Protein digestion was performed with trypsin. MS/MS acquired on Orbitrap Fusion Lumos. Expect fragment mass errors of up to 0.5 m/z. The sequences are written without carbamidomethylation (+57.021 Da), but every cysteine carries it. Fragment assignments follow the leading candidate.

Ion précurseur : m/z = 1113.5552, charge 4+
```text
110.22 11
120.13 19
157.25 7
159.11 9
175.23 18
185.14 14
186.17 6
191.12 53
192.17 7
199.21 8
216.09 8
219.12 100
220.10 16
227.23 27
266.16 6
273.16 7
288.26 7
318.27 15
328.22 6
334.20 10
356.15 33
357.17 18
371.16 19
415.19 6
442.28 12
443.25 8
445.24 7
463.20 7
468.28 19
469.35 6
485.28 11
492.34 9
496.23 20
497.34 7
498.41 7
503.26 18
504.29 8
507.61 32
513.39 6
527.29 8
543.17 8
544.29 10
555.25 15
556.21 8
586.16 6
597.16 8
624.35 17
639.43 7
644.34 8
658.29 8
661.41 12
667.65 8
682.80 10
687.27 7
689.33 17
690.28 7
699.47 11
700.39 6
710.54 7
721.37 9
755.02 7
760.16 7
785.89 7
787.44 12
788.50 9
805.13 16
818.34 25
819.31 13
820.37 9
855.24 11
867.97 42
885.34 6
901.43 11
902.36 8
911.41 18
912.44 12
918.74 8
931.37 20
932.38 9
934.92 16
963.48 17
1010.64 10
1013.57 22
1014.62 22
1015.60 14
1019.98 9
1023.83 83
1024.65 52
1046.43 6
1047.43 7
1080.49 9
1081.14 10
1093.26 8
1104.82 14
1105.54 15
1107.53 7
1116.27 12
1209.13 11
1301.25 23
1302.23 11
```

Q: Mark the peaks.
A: y(1) +R 175.23 | y(4) +PVN 485.28 | y(7) +PFR 885.34 | y(8) +K 1013.57 | y(8)²⁺ 507.61 | y(13)²⁺ 805.13 | y(15)²⁺ +QV 918.74 | y(17)²⁺ +PL 1023.83 | y(20)³⁺ +EAL 787.44 | y(21)²⁺ +G 1209.13 | y(24)³⁺ +TPS 901.43 | b(2) +AF 219.12 | b(3) +V 318.27 | b(4) +P 415.19 | b(5) +E 544.29 | y(1)-H2O 157.25 | y(3)-NH3 371.16 | y(4)-NH3 468.28 | y(5)-NH3 624.35 | a(2) 191.12 | imm(H) 110.22 | imm(F) 120.13 | imm(W) 159.11 | y(4)-NH3 M+1 469.35

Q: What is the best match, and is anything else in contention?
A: AFVPEEFWEIDANTTTPSGEALPLQVTHQNDKPFRPVNR
Match confidence: 98%
Not ruled out: -

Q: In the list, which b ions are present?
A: b2, b3, b4 and b5.

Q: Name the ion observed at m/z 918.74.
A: At m/z 918.74 the ion is y(15)²⁺, which denotes the last 15 residues (QVTHQNDKPFRPVNR), charge 2+.